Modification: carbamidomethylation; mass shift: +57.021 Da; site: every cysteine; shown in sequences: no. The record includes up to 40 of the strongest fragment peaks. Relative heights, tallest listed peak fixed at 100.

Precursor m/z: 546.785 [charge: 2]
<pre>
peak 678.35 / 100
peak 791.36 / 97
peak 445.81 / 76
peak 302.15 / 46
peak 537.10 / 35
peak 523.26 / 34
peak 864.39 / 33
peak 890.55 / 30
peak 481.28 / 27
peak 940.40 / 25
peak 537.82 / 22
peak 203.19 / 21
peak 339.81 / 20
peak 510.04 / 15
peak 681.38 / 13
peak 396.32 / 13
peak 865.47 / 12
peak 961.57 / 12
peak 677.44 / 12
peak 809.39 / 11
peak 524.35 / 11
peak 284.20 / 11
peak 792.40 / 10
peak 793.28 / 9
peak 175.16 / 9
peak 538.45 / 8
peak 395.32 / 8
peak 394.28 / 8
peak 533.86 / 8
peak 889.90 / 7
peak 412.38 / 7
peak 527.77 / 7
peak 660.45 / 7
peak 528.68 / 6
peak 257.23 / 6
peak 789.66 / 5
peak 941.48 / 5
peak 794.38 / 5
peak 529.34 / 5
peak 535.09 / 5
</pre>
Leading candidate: MAVLHEQMK(+6.02)
Match confidence: firm
Next best: none
PTMs: a heavy SILAC label on K9
Calculated monoisotopic mass: 1091.5563 Da
Explained intensity: 71%
Bond coverage: 7 of 8
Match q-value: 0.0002
Organism: Mus musculus
Neutral mass: 1091.555 Da
Order not fixed by the main ion series: H5-E6
Assignments: 412.38 -> y3; 678.35 -> y5; 339.81 -> y5²⁺; 791.36 -> y6; 890.55 -> y7; 445.81 -> y7²⁺; 961.57 -> y8; 481.28 -> y8²⁺; 203.19 -> b2; 302.15 -> b3; 681.38 -> b6; 809.39 -> b7; 940.40 -> b8; 394.28 -> y3-H2O; 395.32 -> y3-NH3; 660.45 -> y5-H2O; 175.16 -> a2; 284.20 -> y2 or b3-H2O; 396.32 -> y6²⁺ or b7-H2O²⁺; 537.82 -> parent-H2O²⁺; 941.48 -> b8+i

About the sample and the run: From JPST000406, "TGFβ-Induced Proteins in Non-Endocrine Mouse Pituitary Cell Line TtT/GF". Source organism: Mus musculus. The sample: strain: TtT/GF; material: cultured cells; silac mix: vehicle (light) and TGFβ (heavy); fraction: fraction 14. The protein sample was treated with trypsin for digestion. Recorded on LTQ Orbitrap. Expect fragment mass errors of up to 0.5 m/z.